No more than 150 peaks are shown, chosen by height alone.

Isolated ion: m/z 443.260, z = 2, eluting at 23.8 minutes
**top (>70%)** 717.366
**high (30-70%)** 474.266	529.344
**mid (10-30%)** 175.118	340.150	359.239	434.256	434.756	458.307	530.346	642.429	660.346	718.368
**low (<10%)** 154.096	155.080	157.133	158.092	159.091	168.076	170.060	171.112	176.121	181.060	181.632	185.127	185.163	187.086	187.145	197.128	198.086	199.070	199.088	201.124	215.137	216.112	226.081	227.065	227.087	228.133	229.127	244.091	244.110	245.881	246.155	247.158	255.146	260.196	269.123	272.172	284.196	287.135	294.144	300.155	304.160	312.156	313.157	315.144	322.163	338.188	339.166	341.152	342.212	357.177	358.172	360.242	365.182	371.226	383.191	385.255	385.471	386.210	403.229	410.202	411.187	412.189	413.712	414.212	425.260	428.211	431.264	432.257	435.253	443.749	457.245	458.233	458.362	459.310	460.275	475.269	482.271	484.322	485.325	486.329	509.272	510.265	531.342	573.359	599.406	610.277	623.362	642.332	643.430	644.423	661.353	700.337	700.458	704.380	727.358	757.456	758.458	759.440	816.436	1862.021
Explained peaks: y1 = 175.118; y2 = 246.155; y3 = 359.239; y4 = 458.307; y5 = 529.344; y6 = 642.429; y7 = 757.456; b2 = 244.091; b3 = 357.177; b4 = 428.211; y1-17 = 158.092; y2-17 = 229.127; y3-17 = 342.212; b2-18 = 226.081; b2-17 = 227.065; b3-18 = 339.166; b3-17 = 340.150; b4-18 = 410.202; b4-17 = 411.187; b5-18 = 509.272; precursor-18^2 = 434.256; internal LA-28 = 157.133; internal LA = 185.127; internal LAV = 284.196; internal DLA = 300.155; y1 M+1 = 176.121; b2-18 M+1 = 227.087; y2 M+1 = 247.158; b3-17 M+1 = 341.152; y3 M+1 = 360.242; b4-17 M+1 = 412.189; precursor-18^2 M+1 = 434.756; y4 M+1 = 459.310; y5 M+1 = 530.346; y6 M+1 = 643.430; y7 M+1 = 758.458
Possible peptides:
1) QDLAVIAR (confident, 99%)
Modified residues: none
Molecular formula: C38H68N12O12
Calculated monoisotopic mass: 884.5080 Da
Share of listed intensity explained: 49%
Cleavages seen: 7 of 7
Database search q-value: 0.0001
Taxon: Saccharomyces cerevisiae
Precursor neutral mass: 884.505 Da
Residues the ladder does not order: none
Likely co-fragmented peptide: AVGWAVER, 2+, precursor 444.24. Ions: b2 = 171.112; b3 = 228.133; y2 = 304.160; y3 = 403.229; b4 = 414.212; y4 = 474.266; y5 = 660.346; y6 = 717.366; y7 = 816.436

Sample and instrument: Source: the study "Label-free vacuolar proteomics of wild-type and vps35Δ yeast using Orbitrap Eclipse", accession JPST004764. Origin (species): Saccharomyces cerevisiae. The study asks which proteins, especially retromer cargoes, accumulate in the vacuole when the retromer subunit Vps35 is missing. Vacuoles were isolated from wild-type and vps35 deletion budding yeast grown to stationary phase and compared by label-free proteomics. The sample: strain: BY4741; material: isolated vacuoles; genotype: vps35 deletion; time: stationary phase. The protein sample was treated with trypsin for digestion. How were the spectra acquired? On Orbitrap Eclipse, using HCD.